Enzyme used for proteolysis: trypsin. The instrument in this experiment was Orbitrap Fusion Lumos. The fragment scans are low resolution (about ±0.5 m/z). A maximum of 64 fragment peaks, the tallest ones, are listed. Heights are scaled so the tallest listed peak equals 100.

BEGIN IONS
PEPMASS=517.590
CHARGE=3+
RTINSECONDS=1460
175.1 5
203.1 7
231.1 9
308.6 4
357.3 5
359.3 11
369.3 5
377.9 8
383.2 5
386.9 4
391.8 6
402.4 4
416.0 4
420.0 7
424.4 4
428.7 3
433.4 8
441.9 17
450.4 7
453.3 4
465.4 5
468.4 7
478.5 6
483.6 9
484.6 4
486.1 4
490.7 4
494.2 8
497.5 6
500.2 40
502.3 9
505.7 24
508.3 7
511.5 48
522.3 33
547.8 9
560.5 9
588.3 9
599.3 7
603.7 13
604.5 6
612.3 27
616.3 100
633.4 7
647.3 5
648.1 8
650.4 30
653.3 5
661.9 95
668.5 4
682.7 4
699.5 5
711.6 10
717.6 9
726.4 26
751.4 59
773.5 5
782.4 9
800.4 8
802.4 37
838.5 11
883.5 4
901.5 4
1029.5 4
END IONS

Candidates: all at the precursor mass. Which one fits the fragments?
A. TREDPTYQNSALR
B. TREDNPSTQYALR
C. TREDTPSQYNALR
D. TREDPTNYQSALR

Answer: B
Matched b and y fragment ions: 7 for A, 17 for B, 7 for C and 7 for D.

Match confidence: very high, 99%
Ions assigned: {"175.1": "y1", "357.3": "b6++", "359.3": "y3", "420.0": "y7++", "468.4": "y8++", "502.3": "b4", "511.5": "p-H2O+++", "522.3": "y4", "599.3": "b5-NH3", "616.3": "b5", "633.4": "y5-NH3", "647.3": "y11++", "650.4": "y5", "751.4": "y6", "782.4": "b7-H2O", "800.4": "b7", "838.5": "y7", "883.5": "b8-H2O", "901.5": "b8", "1029.5": "b9"}